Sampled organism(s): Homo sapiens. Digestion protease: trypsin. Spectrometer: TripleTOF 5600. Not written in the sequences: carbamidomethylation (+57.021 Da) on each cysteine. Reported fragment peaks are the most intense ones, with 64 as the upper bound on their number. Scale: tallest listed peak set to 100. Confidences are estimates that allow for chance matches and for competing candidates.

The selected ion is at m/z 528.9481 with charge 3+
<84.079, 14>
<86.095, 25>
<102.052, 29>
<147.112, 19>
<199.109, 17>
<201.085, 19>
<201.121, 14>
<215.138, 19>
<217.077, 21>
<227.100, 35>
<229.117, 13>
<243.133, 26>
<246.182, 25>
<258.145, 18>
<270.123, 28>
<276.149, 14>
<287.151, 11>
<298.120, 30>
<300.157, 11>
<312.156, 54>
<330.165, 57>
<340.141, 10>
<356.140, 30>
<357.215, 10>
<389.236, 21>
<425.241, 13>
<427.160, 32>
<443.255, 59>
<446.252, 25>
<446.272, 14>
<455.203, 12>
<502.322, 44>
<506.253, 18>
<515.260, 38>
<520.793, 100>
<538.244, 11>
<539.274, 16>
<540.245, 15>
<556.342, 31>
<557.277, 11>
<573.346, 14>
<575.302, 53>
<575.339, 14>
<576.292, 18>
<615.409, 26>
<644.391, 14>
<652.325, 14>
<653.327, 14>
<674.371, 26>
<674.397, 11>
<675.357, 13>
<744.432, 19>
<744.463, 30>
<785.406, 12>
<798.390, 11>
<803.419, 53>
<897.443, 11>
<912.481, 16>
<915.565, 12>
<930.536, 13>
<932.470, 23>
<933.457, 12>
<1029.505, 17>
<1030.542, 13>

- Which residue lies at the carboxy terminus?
  It is lysine (K).

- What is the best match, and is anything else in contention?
  LSELLPEEVEAEVK
Confidence: very high

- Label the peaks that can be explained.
  147.112: y1; 246.182: y2; 446.252: y4; 575.302: y5; 674.371: y6; 803.419: y7; 932.470: y8; 1029.505: y9; 515.260: y9 2+; 201.121: b2; 330.165: b3; 443.255: b4; 556.342: b5; 357.215: y3-H2O; 785.406: y7-H2O; 506.253: y9-H2O 2+; 312.156: b3-H2O; 425.241: b4-H2O; 300.157: internal-VEA; 84.079: immonium K-NH3; 86.095: immonium L/I

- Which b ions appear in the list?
  b2, b3, b4 and b5.